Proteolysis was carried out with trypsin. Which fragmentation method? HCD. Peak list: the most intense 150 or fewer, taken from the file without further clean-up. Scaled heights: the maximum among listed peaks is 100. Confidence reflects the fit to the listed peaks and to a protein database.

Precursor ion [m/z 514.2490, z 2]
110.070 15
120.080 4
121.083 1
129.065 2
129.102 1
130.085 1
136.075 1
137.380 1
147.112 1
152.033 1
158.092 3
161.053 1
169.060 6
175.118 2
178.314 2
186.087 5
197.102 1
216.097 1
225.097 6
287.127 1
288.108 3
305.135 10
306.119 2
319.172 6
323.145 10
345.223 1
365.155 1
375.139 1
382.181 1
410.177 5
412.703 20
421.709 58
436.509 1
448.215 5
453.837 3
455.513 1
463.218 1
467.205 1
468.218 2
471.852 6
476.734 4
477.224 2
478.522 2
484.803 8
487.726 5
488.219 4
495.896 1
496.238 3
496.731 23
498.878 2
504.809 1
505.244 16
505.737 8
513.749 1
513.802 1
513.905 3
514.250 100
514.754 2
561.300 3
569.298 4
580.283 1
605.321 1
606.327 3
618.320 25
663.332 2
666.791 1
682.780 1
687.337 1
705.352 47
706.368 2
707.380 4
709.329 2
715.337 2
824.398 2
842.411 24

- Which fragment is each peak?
  * 175.118 = y1
* 319.172 = y3
* 448.215 = y4
* 561.300 = y5
* 618.320 = y6
* 705.352 = y7
* 842.411 = y8
* 421.709 = y8++
* 186.087 = b2
* 323.145 = b3
* 410.177 = b4
* 580.283 = b6
* 709.329 = b7
* 687.337 = y7-H2O
* 824.398 = y8-H2O
* 412.703 = y8-H2O++
* 476.734 = y9-H2O++
* 477.224 = y9-NH3++
* 169.060 = b2-NH3
* 305.135 = b3-H2O
* 306.119 = b3-NH3
* 225.097 = b5-H2O++
* 158.092 = a2
* 382.181 = a4
* 505.244 = p-H2O++
* 505.737 = p-NH3++
* 514.250 = p++
* 110.070 = imm. H
* 514.754 = p++ M+1

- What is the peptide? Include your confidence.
  GQHSGLESGR [0.99]

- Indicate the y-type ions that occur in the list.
  y1, y3, y4, y5, y6, y7 and y8.